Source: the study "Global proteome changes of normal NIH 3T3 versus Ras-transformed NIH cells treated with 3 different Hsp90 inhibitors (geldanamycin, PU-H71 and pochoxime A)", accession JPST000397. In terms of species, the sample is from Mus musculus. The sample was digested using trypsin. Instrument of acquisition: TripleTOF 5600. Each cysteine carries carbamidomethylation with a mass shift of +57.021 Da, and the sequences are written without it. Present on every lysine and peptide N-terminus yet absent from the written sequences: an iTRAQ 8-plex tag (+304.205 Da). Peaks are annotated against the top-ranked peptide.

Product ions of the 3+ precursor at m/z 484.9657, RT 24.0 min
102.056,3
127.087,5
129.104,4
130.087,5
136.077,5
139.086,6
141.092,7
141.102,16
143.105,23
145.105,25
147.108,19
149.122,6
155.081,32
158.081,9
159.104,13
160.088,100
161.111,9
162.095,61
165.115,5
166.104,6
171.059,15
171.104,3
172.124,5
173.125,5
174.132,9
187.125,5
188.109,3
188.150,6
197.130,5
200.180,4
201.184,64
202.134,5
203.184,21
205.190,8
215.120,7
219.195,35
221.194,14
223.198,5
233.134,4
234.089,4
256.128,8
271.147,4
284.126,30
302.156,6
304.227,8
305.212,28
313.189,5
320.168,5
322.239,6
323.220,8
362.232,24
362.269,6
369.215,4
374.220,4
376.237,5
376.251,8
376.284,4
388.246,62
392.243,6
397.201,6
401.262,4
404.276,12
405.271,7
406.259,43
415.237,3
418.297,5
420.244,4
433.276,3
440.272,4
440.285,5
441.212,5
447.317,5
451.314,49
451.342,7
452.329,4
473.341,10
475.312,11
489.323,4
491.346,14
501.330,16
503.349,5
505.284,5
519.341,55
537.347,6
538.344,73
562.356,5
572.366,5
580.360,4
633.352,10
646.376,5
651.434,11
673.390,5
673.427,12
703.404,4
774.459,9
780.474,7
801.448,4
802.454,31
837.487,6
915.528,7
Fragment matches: 102.056 (imm. E), 305.212 (cleaved tag), 406.259 (b1+), 451.314 (y1+), 491.346 (a2+), 501.330 (b2-H2O+), 519.341 (b2+), 538.344 (y2+), 651.434 (y3+), 673.427 (b4+), 774.459 (a5+), 780.474 (y4+), 802.454 (b5+), 837.487 (y5+), 915.528 (b6+)
First choice: TLPGELSK
How sure: high
Molecular formula: C51[13C]14H113N15[15N]2O19; Error: -3.9 ppm; Backbone bonds with an ion: 7 of 7; From protein: 28S rRNA (cytosine-C(5))-methyltransferase (Nop2, Q922K7); Organism: Mus musculus; Neutral mass: 1451.875 Da; Residues the ladder does not order: none